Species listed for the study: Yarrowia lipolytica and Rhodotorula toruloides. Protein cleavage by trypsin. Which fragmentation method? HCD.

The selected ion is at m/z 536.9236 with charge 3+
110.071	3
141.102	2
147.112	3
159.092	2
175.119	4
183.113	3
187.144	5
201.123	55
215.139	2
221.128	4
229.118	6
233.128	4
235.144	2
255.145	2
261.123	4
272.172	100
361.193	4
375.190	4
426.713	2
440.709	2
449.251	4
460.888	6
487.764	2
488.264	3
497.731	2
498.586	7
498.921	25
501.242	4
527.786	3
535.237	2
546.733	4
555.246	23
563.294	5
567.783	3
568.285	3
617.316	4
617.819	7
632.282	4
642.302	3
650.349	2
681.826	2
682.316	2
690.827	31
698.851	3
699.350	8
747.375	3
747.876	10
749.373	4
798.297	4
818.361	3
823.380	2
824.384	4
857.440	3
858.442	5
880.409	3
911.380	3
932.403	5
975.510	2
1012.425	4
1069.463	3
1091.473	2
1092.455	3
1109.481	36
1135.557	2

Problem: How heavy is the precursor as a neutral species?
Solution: Subtract 1.00728 from the m/z and multiply the result by 3: 1607.749 Da.

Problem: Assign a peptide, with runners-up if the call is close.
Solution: DLPTLHNWMNDPR
Match probability: 99%

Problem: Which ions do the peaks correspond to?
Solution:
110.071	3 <imm. H>
141.102	2 <unknown>
147.112	3 <unknown>
159.092	2 <imm. W>
175.119	4 <y1>
183.113	3 <unknown>
187.144	5 <internal TL-CO>
201.123	55 <a2>
215.139	2 <internal TL>
221.128	4 <unknown>
229.118	6 <b2>
233.128	4 <unknown>
235.144	2 <unknown>
255.145	2 <y2-NH3>
261.123	4 <unknown>
272.172	100 <y2>
361.193	4 <unknown>
375.190	4 <unknown>
426.713	2 <unknown>
440.709	2 <unknown>
449.251	4 <internal PTLH>
460.888	6 <y11 3+>
487.764	2 <unknown>
488.264	3 <unknown>
497.731	2 <unknown>
498.586	7 <y12 3+>
498.921	25 <unknown>
501.242	4 <y4>
527.786	3 <unknown>
535.237	2 <y8 2+>
546.733	4 <unknown>
555.246	23 <unknown>
563.294	5 <internal PTLHN>
567.783	3 <unknown>
568.285	3 <unknown>
617.316	4 <unknown>
617.819	7 <unknown>
632.282	4 <y5>
642.302	3 <y10 2+>
650.349	2 <unknown>
681.826	2 <y11-H2O 2+>
682.316	2 <y11-NH3 2+>
690.827	31 <y11 2+>
698.851	3 <unknown>
699.350	8 <unknown>
747.375	3 <y12 2+>
747.876	10 <unknown>
749.373	4 <internal PTLHNW>
798.297	4 <unknown>
818.361	3 <y6>
823.380	2 <unknown>
824.384	4 <unknown>
857.440	3 <unknown>
858.442	5 <unknown>
880.409	3 <unknown>
911.380	3 <unknown>
932.403	5 <y7>
975.510	2 <unknown>
1012.425	4 <unknown>
1069.463	3 <y8>
1091.473	2 <unknown>
1092.455	3 <unknown>
1109.481	36 <unknown>
1135.557	2 <unknown>